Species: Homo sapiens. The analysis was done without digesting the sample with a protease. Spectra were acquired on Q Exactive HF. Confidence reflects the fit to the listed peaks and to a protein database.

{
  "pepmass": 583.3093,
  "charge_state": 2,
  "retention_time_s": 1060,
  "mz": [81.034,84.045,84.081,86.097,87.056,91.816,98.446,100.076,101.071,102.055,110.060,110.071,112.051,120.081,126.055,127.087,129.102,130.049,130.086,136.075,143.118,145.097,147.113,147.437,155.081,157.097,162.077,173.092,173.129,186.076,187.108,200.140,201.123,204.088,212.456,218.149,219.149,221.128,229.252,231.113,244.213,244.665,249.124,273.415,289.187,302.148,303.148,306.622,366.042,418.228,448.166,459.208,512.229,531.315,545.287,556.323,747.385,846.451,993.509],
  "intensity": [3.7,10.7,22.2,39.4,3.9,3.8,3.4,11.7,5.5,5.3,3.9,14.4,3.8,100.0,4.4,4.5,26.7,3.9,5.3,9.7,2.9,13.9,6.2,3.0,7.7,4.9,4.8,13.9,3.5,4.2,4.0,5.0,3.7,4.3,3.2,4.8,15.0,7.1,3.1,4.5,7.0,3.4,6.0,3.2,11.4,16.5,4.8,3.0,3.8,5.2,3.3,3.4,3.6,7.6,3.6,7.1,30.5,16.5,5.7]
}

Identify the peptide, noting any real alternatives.
#1 ATFVSELEAAK: 0.99

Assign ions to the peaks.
{"imm(E-H2O)": 84.05, "imm(K-NH3)": 84.08, "imm(L/I)": 86.10, "imm(E)": 102.06, "imm(F)": 120.08, "y1-H2O": 129.10, "y1-NH3": 130.09, "a2": 145.10, "y1": 147.11, "b2-H2O": 155.08, "b2": 173.09, "int VS": 187.11, "y2-H2O": 200.14, "y2-NH3": 201.12, "y2": 218.15, "int TF-CO": 221.13, "int TF-H2O": 231.11, "int TF": 249.12, "y3": 289.19, "b3-H2O": 302.15, "y4": 418.23, "int SELE": 459.21, "y5": 531.32, "y7": 747.39, "y8": 846.45, "y9": 993.51}

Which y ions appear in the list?
y1, y2, y3, y4, y5, y7, y8 and y9.

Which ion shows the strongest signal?
m/z 120.081 is assigned as imm(F), that is, the immonium ion of phenylalanine.